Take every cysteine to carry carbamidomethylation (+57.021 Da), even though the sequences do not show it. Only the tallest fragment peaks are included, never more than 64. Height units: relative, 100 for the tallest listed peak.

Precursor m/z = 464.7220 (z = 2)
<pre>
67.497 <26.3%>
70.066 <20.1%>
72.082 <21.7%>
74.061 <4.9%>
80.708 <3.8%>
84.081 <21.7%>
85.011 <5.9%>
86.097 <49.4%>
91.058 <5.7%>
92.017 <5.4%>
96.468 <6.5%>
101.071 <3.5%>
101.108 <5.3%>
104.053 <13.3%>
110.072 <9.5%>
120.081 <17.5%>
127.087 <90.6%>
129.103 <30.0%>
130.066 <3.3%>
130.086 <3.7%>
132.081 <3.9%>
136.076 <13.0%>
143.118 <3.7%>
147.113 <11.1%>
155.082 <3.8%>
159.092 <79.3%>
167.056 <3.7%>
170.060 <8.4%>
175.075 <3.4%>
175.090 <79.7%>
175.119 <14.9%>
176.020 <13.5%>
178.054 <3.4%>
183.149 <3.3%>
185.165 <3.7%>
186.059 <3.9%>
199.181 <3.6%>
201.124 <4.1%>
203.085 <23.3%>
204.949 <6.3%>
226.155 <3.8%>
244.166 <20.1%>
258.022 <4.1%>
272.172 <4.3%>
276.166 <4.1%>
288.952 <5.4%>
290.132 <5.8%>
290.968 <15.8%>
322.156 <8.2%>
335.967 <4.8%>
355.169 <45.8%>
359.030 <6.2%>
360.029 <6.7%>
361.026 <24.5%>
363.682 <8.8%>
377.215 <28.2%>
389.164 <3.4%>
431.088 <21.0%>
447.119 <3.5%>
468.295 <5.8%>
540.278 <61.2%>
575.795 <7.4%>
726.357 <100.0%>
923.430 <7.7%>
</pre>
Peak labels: [(175.119, "y1+"), (276.166, "y2+"), (377.215, "y3+"), (540.278, "y4+"), (726.357, "y5+"), (363.682, "y5++"), (203.085, "b2+"), (389.164, "b3+"), (355.169, "y5-NH3++"), (175.090, "a2+"), (74.061, "imm(T)"), (104.053, "imm(M)"), (136.076, "imm(Y)"), (159.092, "imm(W)")]
Call: AMWYTTR
Confidence in the match: almost certain
Modified residues: none | Chemical formula: C42H61N11O11S | Error: +2.3 ppm | Matched intensity: 46% | Source protein: glucuronosyltransferase (WBGene00092700, A0A2A6CVU3) | Position in protein: 711-717 | Protein's organism: Pristionchus pacificus | Neutral mass: 927.429 Da | Stretches of unproven order: A1-M2

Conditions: Species listed for the study: Caenorhabditis briggsae and Pristionchus pacificus. Gravid adult lysate immunoprecipitation; short SDS-PAGE run, in-gel trypsin digestion, StageTip desalting; nano-LC C18 94 min gradient on Q Exactive Plus, top 10 data-dependent acquisition, label-free quantification with MaxQuant. Recorded for this sample: material: whole animals (gravid adults); genotype: wild type; treatment: IgG control (rabbit IgG); time: adult; extract: immunoprecipitation. The protein sample was treated with trypsin for digestion. MS2 spectra: HCD, acquired on Q Exactive Plus.